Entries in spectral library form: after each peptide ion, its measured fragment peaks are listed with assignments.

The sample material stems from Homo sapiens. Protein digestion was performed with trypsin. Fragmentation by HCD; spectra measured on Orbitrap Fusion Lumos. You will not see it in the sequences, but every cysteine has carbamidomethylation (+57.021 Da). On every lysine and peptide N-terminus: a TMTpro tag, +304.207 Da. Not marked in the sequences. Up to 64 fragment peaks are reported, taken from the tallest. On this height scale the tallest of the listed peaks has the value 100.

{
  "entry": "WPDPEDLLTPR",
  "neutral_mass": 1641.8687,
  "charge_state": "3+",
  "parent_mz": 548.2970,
  "ions": [[120.0806, 18], [149.4634, 7], [149.4732, 8], [149.4783, 7], [149.4830, 8], [149.4882, 10], [149.4929, 9], [149.4980, 13], [149.5028, 8], [149.5076, 18], [149.5128, 20], [149.5176, 29], [149.5229, 38], [149.5278, 29], [149.5329, 77], [149.5386, 99], [149.5441, 52], [149.5488, 31], [149.5541, 39], [149.5592, 22], [149.5641, 22], [149.5693, 13], [149.5738, 11], [149.5789, 12], [149.5838, 8], [149.5888, 11], [149.5938, 6], [149.5986, 8], [149.6037, 6], [149.6084, 7], [149.6135, 7], [149.6233, 7], [175.1184, 9, "y1"], [178.4039, 21], [178.4106, 25], [199.1071, 18], [213.0863, 22], [227.1019, 15], [232.1524, 7], [255.1445, 14, "y2-NH3"], [267.1155, 12], [272.1710, 13, "y2"], [280.6789, 10], [305.2136, 14, "whole tag"], [342.1288, 27, "int. DPE"], [373.2185, 19, "y3"], [414.1837, 8], [419.2570, 6], [451.3195, 9], [463.2983, 26, "a1"], [470.7577, 10, "y8++"], [486.3025, 30, "y4"], [491.2932, 100, "b1"], [566.3253, 7], [583.3517, 22], [599.3864, 28, "y5"], [703.3724, 78, "b3"], [714.4131, 48, "y6"], [825.4453, 9, "y7-H2O"], [843.4552, 25, "y7"], [877.4553, 10], [922.4977, 8, "y8-H2O"], [940.5082, 35, "y8"], [1044.4937, 9, "b6"]]
}
ID confidence: high, 99%